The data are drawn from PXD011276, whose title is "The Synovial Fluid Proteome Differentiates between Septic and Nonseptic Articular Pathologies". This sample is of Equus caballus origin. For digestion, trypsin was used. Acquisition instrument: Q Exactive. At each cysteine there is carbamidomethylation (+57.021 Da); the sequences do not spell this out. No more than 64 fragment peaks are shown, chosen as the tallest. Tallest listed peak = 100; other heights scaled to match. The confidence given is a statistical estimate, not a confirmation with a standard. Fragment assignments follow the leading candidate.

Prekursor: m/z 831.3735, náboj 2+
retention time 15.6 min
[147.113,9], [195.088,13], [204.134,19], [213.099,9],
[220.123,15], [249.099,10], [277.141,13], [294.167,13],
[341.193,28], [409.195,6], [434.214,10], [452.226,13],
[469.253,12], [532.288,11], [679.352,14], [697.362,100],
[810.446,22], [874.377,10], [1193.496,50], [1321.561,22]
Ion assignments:
y1	147.113
y2	204.134
y3	341.193
y4	469.253
b2	294.167
b3	409.195
b8	874.377
b11	1193.496
b12	1321.561
y4-NH3	452.226
b2-NH3	277.141
int HG	195.088
First choice: HRDGSYSAFGDQHGK
Confidence in the match: 99%
Molecular formula: C70H100N24O24
Protein's organism: Equus caballus
Residues whose order the peaks leave open: H1-R2, G4-A8, F9-D11